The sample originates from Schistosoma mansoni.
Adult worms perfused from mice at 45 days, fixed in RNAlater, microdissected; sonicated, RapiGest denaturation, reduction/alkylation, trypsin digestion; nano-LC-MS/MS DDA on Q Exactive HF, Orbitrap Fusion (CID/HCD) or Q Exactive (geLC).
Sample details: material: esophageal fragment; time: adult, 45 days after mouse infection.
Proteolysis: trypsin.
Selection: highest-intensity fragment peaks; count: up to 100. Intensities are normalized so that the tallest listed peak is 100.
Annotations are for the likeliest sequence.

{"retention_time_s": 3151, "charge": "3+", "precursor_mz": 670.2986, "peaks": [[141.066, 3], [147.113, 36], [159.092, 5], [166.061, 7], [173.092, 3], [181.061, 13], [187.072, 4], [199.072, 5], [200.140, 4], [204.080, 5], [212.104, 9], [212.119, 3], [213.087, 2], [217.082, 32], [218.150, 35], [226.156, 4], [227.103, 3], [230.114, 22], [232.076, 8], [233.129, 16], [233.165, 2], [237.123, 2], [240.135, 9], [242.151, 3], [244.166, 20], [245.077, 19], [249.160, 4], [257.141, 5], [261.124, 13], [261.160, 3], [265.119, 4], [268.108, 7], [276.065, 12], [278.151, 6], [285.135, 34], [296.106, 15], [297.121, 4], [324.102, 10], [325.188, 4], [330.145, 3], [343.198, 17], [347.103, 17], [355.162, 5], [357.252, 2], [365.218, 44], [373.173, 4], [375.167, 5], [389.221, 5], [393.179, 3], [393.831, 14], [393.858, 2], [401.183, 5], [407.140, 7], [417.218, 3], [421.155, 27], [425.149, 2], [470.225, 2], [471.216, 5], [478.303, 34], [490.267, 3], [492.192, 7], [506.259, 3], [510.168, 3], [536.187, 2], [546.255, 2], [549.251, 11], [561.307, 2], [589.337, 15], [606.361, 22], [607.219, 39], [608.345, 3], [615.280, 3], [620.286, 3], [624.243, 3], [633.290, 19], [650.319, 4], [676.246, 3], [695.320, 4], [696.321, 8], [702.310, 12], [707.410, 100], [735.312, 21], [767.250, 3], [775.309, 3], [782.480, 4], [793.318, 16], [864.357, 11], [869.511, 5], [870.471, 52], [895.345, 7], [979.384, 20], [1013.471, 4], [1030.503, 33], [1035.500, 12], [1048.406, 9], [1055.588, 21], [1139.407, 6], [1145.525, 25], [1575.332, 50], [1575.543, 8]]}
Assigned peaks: y1 = 147.113 | internal-AD = 187.072 | y2-H2O = 200.140 | internal-C(+57.02)A-CO = 204.080 | internal-TQ-H2O = 212.104 | a2 = 217.082 | y2 = 218.150 | internal-KP = 226.156 | b4-NH3++ = 227.103 | internal-TQ = 230.114 | internal-C(+57.02)A = 232.076 | internal-PY-CO = 233.129 | internal-LF-CO = 233.165 | internal-YT-CO = 237.123 | internal-QL = 242.151 | b2 = 245.077 | internal-PY = 261.124 | internal-LF = 261.160 | internal-YT = 265.119 | internal-DC(+57.02) = 276.065 | internal-YC(+57.02)-CO = 296.106 | internal-YC(+57.02) = 324.102 | internal-TQL-H2O = 325.188 | internal-TQL = 343.198 | internal-C(+57.02)AD = 347.103 | b3-H2O = 355.162 | y3 = 365.218 | b3 = 373.173 | internal-YTQ-H2O = 375.167 | internal-KPY = 389.221 | internal-YTQ = 393.179 | internal-C(+57.02)YT-H2O = 407.140 | internal-PYC(+57.02) = 421.155 | internal-C(+57.02)YT = 425.149 | b4 = 470.225 | y4 = 478.303 | internal-TQLF = 490.267 | internal-PYC(+57.02)A = 492.192 | internal-YTQL = 506.259 | internal-YC(+57.02)AD = 510.168 | internal-KPYC(+57.02) = 549.251 | y5-NH3 = 589.337 | y5 = 606.361 | internal-PYC(+57.02)AD = 607.219 | b5-H2O = 615.280 | b5 = 633.290 | y6 = 707.410 | internal-PYC(+57.02)ADC(+57.02) = 767.250 | b6-H2O = 775.309 | b6 = 793.318 | b7 = 864.357 | y7 = 870.471 | b8 = 979.384 | y8-NH3 = 1013.471 | y8 = 1030.503 | b9 = 1139.407 | y9 = 1145.525
Ranked matches:
1) DEKPYC(+57.02)ADC(+57.02)YTQLFAK - 0.99
Mass error: +1.7 ppm | Intensity explained: 71% | Bond coverage: 14 of 15 | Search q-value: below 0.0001 | Residues the ladder does not order: D1-E2
Likely interfering peptide: FHWSPNITLPK/2 at m/z 670.36, with y2 = 244.166 | b2 = 285.135 | y3 = 357.252 | b3 = 471.216 | y7 = 782.480 | y8 = 869.511 | y9 = 1055.588